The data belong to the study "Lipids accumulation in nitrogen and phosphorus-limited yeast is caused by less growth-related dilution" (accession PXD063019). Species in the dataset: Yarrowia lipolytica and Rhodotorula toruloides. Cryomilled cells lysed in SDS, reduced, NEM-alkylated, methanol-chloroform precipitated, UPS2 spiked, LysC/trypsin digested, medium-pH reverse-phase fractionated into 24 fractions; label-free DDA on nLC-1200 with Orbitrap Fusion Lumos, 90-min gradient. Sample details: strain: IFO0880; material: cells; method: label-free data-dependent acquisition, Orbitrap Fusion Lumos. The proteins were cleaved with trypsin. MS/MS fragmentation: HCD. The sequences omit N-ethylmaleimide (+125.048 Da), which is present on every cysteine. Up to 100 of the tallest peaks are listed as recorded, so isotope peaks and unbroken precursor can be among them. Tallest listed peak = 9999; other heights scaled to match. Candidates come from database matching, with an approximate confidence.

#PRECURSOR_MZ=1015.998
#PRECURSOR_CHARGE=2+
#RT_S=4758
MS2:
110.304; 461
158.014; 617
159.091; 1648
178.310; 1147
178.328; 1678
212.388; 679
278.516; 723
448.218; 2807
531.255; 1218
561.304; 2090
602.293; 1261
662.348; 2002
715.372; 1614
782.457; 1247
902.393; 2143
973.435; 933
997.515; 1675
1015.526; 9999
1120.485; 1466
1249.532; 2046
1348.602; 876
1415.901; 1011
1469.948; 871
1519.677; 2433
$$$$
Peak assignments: y14 = 1519.677; y8 = 902.393; y11 = 1249.532; imm W = 159.091; y10 = 1120.485; b7 = 782.457; y9 = 973.435; y12 = 1348.602
Ranking:
1. VLWIGNVEFAPNEEGNSR (confidence 0.90)
PTMs: none
Theoretical neutral mass: 2029.9858 Da
Intensity explained: 30%
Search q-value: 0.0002
Observed mass: 2029.981 Da
Stretches of unproven order: V1-I4, G5-N6, P11-R18